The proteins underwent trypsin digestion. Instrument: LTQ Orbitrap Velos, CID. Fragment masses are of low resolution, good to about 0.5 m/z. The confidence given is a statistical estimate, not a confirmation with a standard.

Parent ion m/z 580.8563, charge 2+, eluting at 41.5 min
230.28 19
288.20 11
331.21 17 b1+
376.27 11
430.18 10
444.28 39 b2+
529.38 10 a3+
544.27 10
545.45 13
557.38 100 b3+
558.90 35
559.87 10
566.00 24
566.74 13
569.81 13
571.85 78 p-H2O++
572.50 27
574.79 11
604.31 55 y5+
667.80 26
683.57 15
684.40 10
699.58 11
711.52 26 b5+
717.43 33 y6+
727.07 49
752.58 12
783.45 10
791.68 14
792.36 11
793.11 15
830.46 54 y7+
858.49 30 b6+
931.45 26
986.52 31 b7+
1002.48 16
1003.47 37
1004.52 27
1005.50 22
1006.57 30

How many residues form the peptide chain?
8 amino acid residues.

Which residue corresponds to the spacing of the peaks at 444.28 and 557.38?
It works out to 113.10, which fits leucine or isoleucine (L/I) (residue mass 113.08).

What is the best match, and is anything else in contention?
[+229.1629]-TILPGFQR
Reliability: confident

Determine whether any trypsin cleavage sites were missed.
The peptide contains none.

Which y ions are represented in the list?
y5, y6 and y7.